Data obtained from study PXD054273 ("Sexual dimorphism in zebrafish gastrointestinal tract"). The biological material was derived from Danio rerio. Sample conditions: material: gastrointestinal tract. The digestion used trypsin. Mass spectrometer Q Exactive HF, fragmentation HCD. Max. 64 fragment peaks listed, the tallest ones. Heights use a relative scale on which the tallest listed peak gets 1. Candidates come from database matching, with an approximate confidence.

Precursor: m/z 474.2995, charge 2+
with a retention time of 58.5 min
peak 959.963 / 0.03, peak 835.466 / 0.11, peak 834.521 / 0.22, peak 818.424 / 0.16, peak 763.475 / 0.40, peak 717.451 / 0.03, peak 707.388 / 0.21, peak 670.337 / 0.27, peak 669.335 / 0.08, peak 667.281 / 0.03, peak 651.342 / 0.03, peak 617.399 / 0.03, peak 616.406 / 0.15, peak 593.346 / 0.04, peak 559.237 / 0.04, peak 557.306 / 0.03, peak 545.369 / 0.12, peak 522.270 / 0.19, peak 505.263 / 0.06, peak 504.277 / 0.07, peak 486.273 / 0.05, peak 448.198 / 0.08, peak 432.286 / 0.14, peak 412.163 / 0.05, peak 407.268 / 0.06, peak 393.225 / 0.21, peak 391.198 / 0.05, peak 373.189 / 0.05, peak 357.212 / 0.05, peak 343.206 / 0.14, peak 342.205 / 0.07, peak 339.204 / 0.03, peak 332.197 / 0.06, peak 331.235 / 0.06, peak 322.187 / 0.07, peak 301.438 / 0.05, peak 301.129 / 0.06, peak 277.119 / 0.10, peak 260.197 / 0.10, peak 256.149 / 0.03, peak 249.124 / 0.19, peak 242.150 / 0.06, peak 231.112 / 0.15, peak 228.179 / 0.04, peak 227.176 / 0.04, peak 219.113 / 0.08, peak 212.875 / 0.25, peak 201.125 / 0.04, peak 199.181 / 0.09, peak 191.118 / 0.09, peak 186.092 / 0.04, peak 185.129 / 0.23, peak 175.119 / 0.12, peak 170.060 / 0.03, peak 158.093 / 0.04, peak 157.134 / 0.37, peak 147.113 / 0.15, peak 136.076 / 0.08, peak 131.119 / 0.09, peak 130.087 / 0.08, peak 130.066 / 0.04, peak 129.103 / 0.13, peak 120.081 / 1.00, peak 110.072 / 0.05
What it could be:
  IAFAITAIK - secure
Modifications: none | Formula: C46H78N10O11 | Monoisotopic mass: 946.5852 Da | Explained intensity: 47% | Backbone bonds with an ion: 8 of 8 | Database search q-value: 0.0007 | Neutral mass: 946.584 Da
What each peak is: Imm-F = 120.081, y1-H2O = 129.103, y1-NH3 = 130.087, y1 = 147.113, a2 = 157.134, b2 = 185.129, AF-CO internal = 191.118, AF internal = 219.113, y2 = 260.197, y3 = 331.235, b3 = 332.197, AITA internal = 357.212, y4 = 432.286, y5 = 545.369, y6 = 616.406, y7 = 763.475, y8 = 834.521